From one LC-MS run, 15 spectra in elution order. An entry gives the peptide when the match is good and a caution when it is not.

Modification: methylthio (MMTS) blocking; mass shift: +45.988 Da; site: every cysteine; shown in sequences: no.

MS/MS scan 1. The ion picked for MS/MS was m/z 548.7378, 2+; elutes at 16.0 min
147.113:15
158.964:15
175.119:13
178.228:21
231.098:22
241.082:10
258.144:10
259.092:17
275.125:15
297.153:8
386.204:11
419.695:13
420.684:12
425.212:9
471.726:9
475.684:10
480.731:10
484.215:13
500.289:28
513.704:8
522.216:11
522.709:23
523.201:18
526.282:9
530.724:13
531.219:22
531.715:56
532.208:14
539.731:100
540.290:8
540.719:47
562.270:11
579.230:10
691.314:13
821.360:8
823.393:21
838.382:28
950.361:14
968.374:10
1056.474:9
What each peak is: no ion series assigned
Leading candidate: not identified

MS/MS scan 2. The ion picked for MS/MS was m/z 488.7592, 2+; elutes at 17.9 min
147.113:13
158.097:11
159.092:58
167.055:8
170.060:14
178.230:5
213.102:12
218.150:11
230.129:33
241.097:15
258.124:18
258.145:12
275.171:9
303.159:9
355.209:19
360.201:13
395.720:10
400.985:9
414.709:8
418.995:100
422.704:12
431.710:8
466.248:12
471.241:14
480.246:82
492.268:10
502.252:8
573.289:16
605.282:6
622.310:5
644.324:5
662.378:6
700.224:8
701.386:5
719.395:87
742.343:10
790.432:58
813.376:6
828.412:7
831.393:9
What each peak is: y1 = 147.113; imm(W) = 159.092; y2 = 218.150; a2 = 230.129; b2 = 258.124; y3 = 355.209; y7 2+ = 360.201; y8 2+ = 395.720; precursor-NH3 2+ = 480.246; y4 = 492.268; b6 = 622.310; y6 = 662.378; y7 = 719.395; y8 = 790.432
Leading candidate: WAGGLHHAK - 0.99
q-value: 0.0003

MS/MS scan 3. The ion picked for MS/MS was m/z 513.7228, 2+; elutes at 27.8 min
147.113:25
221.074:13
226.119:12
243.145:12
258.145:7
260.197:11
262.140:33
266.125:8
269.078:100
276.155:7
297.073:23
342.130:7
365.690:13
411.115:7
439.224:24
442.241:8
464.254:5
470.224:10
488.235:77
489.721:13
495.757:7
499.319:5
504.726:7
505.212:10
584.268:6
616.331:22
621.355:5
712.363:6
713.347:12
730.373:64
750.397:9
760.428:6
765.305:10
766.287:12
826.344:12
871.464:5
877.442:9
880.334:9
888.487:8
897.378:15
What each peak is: y1 = 147.113; int NK = 243.145; y2 = 262.140; a2 = 269.078; b2 = 297.073; int PED = 342.130; y6 2+ = 365.690; b3 = 411.115; y7 2+ = 439.224; y4-H2O = 470.224; y4 = 488.235; precursor-NH3 2+ = 505.212; y5 = 616.331; y6-H2O = 712.363; y6-NH3 = 713.347; y6 = 730.373; b6 = 765.305; y7 = 877.442; b7 = 880.334
Leading candidate: CFNKPEDK - 0.99
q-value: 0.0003

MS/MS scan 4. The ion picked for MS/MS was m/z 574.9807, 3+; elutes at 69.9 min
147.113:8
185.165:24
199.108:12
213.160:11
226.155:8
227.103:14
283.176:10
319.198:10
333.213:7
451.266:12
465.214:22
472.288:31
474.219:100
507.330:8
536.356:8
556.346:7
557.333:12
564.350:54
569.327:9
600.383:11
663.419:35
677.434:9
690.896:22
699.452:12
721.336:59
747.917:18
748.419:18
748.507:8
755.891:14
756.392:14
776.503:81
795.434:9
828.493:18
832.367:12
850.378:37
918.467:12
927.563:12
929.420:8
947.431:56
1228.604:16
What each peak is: y1 = 147.113; a2 = 185.165; int PE-CO = 199.108; b2 = 213.160; int PK = 226.155; int PE = 227.103; int GPK = 283.176; y3 = 319.198; y9-H2O 2+ = 465.214; y9 2+ = 474.219; int PKPAL = 507.330; b7 = 663.419; y7 = 721.336; a8 = 748.507; y15 2+ = 755.891; y15 2+ M+1 = 756.392; b8 = 776.503; y8-H2O = 832.367; y8 = 850.378; y9-H2O = 929.420; y9 = 947.431; y12 = 1228.604
Leading candidate: VLGPKPALPEGTEDTAK - 0.99
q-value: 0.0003

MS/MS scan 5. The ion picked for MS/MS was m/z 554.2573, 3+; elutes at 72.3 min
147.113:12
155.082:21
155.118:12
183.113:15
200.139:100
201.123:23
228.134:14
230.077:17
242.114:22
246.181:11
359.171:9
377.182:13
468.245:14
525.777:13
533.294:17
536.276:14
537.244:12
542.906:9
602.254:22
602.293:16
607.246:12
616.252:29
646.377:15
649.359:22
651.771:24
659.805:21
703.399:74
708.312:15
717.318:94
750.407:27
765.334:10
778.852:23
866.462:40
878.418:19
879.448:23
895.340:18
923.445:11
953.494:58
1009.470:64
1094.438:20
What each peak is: a2 = 200.139; b2 = 228.134; y11 2+ = 602.293; b6 = 616.252; y12 2+ = 659.805; y13-H2O 2+ = 708.312; y13 2+ = 717.318; b14 2+ = 765.334
Leading candidate: NIDDGTSDRPYSHAL - 0.90
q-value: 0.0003

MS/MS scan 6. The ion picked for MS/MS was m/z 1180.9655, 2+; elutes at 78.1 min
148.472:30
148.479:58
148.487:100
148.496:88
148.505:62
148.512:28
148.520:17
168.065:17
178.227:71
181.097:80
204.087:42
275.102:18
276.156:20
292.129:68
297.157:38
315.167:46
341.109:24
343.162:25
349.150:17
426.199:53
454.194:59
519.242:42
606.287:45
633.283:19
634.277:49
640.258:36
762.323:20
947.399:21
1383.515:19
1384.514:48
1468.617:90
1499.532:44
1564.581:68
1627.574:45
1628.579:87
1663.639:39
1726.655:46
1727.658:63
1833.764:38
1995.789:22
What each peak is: no ion series assigned
Leading candidate: no peptide assigned

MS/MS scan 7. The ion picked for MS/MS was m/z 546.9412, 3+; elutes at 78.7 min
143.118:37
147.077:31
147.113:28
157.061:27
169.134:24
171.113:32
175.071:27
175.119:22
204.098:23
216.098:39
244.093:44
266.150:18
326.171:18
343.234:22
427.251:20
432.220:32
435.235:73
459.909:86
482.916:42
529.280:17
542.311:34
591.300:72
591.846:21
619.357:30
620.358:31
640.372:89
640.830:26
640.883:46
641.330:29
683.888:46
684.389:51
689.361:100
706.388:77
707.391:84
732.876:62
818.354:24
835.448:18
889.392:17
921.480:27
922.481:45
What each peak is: a2 = 147.077; y1 = 147.113; b2-H2O = 157.061; b2 = 175.071; b3-H2O = 244.093; y3 = 343.234; y12 3+ = 459.909; y10-H3PO4 2+ = 542.311; y10 2+ = 591.300; y11-H3PO4 2+ = 591.846; y12-H3PO4 2+ = 640.372; y11 2+ = 640.830; y11 2+ M+1 = 641.330; y13-H3PO4 2+ = 683.888; y13-H3PO4 2+ M+1 = 684.389; y12 2+ = 689.361; y13 2+ = 732.876
Leading candidate: SSSPVTELTARS[+79.9663]PVK - 0.55; alternatively SSSPVT[+79.9663]ELTARSPVK - 0.15; alternatively SSSPVTELT[+79.9663]ARSPVK - 0.05
Localization is not certain.

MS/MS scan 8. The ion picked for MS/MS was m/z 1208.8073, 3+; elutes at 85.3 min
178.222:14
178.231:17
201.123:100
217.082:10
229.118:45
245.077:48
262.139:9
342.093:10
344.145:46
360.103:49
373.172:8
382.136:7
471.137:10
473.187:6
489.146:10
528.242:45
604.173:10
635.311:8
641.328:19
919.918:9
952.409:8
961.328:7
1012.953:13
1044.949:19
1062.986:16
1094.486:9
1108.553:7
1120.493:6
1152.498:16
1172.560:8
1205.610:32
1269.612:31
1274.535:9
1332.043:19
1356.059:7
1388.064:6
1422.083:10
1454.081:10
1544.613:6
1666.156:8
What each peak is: a2 = 201.123; int DE-CO = 217.082; b2 = 229.118; int DE = 245.077; y2 = 262.139; int DED-H2O = 342.093; b3 = 344.145; int DED = 360.103; y3-H2O = 373.172; int HED = 382.136; b4 = 473.187; int DEDE = 489.146; y4 = 528.242; y11 2+ = 635.311; y5 = 641.328; b8 = 961.328; y18-CH4SO 2+ = 1012.953; y18 2+ = 1044.949; y19 2+ = 1094.486; y10 = 1172.560; y11-CH4SO = 1205.610; y11 = 1269.612
Leading candidate: DLDEDEDEDEDDVGEHEDDHPGM[+15.9949]EVVLHEDK at M+2 - 0.80; alternatively DLDEDEDEDEDDVGEHEDDHP[+15.9949]GMEVVLHEDK at M+2 - 0.10
Localization is not certain.

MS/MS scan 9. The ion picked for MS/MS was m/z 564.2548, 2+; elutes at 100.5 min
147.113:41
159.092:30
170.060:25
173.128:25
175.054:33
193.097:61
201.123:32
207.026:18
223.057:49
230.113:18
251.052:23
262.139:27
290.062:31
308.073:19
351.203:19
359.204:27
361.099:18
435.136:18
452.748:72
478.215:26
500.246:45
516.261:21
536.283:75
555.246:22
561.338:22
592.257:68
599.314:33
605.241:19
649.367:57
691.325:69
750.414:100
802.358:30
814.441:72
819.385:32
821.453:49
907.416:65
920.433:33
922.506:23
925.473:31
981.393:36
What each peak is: no ion series assigned
Leading candidate: unidentified

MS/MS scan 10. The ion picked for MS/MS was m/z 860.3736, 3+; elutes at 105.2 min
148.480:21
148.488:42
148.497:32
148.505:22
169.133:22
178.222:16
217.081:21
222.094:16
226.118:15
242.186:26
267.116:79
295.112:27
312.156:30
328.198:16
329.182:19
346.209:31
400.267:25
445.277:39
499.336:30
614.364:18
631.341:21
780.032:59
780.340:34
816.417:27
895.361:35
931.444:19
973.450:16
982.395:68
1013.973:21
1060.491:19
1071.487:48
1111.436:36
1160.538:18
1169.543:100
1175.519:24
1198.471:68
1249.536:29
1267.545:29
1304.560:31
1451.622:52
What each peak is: a2 = 267.116; b2 = 295.112; y3-H2O = 328.198; y3-NH3 = 329.182; y3 = 346.209; y4 = 445.277; y6 = 631.341; y7 = 780.340; y8 = 895.361; y9 = 982.395; y10 = 1111.436; y11 = 1198.471; b11-H2O = 1249.536; b11 = 1267.545
Leading candidate: MYEDKPLSSESLSESDCGEVQAK at M+1 - 0.90
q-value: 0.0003

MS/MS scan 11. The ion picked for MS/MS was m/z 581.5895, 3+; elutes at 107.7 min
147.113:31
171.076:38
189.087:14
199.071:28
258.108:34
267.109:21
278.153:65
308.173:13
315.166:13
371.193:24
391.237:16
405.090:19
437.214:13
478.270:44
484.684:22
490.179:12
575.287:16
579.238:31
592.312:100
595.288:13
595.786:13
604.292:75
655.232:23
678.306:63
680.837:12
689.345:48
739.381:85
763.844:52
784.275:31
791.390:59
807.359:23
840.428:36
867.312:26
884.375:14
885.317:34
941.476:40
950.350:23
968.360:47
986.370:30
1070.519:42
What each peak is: y1 = 147.113; a2 = 189.087; b2-H2O = 199.071; int HE = 267.109; y2 = 278.153; int GIH = 308.173; int NSI = 315.166; y3 = 391.237; b4-H2O = 405.090; int GIHE = 437.214; y4 = 478.270; y5-NH3 = 575.287; y5 = 592.312; y10-H2O 2+ = 595.288; y10-H2O 2+ M+1 = 595.786; y10 2+ = 604.292; b6-H2O = 655.232; y12-NH3 2+ = 680.837; y12 2+ = 689.345; y6 = 739.381; y13 2+ = 763.844; b7-H2O = 784.275; y14 2+ = 807.359; y7 = 840.428; b8-H2O = 885.317; y8 = 941.476; b9-H2O = 986.370; y9 = 1070.519
Leading candidate: ESCGIHETTFNSIMK - 0.99
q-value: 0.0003

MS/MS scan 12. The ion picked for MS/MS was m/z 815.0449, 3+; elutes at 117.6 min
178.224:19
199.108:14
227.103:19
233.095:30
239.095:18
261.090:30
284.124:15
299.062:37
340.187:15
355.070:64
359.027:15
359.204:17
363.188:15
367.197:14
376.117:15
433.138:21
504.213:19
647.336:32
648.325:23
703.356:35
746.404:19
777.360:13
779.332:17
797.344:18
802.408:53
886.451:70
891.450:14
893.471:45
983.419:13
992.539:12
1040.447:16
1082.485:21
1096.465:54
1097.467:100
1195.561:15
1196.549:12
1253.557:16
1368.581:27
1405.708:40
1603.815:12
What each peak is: y3 = 363.188; y6 = 647.336; y7 = 746.404; y8 = 893.471; y9 = 992.539
Leading candidate: LKENDEN[+0.9840]CGPTTTVFVGNISEK at M+1 - 0.30; alternatively LKEN[+0.9840]DENCGPTTTVFVGNISEK at M+1 - 0.25

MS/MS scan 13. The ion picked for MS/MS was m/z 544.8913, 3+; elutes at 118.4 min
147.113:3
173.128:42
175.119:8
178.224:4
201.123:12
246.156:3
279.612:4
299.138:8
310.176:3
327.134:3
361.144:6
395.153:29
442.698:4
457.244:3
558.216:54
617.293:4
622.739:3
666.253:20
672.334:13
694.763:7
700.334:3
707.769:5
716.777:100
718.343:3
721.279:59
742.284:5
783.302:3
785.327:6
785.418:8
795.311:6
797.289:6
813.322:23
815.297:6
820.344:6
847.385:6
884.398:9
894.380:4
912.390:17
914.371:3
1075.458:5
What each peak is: a2 = 173.128; y1 = 175.119; b2 = 201.123; y2 = 246.156; y4 2+ = 279.612; int YY-CO = 299.138; int YY = 327.134; y5 2+ = 361.144; y3 = 395.153; y4 = 558.216; y10 2+ = 622.739; y11 2+ = 666.253; y12-H2O 2+ = 707.769; y12 2+ = 716.777; y5 = 721.279; b7 = 742.284; a8 = 785.327; b8-H2O = 795.311; b8 = 813.322; y6 = 820.344; a9 = 884.398; b9-H2O = 894.380; b9 = 912.390; b10 = 1075.458
Leading candidate: SLTSEDSAVYYCAR, carrying a sodium ion in place of a proton (+21.982 Da) at an undetermined site - 0.90

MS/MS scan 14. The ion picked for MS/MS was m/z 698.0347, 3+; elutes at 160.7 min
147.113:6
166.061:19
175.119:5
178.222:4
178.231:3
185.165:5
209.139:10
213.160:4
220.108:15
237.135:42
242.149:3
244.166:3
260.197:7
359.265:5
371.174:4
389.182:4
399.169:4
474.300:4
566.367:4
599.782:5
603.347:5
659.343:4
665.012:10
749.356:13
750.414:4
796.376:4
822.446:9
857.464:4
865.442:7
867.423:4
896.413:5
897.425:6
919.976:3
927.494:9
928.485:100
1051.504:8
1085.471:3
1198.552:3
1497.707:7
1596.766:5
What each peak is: y1 = 147.113; int VL-CO = 185.165; a2 = 209.139; int VL = 213.160; b2 = 237.135; y2 = 260.197; y3 = 359.265; y17 3+ = 665.012; y14 2+ = 822.446; b15 2+ = 867.423; y16-NH3 2+ = 919.976; y16 2+ = 928.485
Leading candidate: VHPDLDRETEEILADVLK - 0.90
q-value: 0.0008

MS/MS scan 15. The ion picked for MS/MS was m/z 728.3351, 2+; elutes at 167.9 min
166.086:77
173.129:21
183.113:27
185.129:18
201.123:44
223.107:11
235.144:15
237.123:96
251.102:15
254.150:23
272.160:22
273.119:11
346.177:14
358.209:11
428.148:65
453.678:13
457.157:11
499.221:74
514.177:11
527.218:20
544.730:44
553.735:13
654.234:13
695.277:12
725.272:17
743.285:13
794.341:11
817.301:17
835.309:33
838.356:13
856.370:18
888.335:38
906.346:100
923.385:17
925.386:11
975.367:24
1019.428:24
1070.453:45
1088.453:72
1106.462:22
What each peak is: y1 = 166.086; int IS-CO = 173.129; int IS-H2O = 183.113; int AI = 185.129; int IS = 201.123; a2 = 223.107; y2 = 237.123; b2 = 251.102; int AIS-H2O = 254.150; int AIS = 272.160; int PEDD = 457.157; b8-H2O = 817.301; b8 = 835.309; b9-H2O = 888.335; b9 = 906.346; b10 = 1019.428; b11-H2O = 1088.453; b11 = 1106.462
Leading candidate: YSGPEDDAAISLAF - 0.99
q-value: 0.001

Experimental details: Species of origin: Mus musculus. Sample conditions: strain: TSGFP trophoblast stem cell line; material: trophoblast stem cells; genotype: Tbl1x-3xFlag overexpression; treatment: PD0325901; dose: 3 µM; extract: anti-FLAG co-immunoprecipitation of nuclear extract, on-bead digest; method: Orbitrap Fusion Lumos. Proteins were digested with trypsin. MS/MS fragmentation: HCD.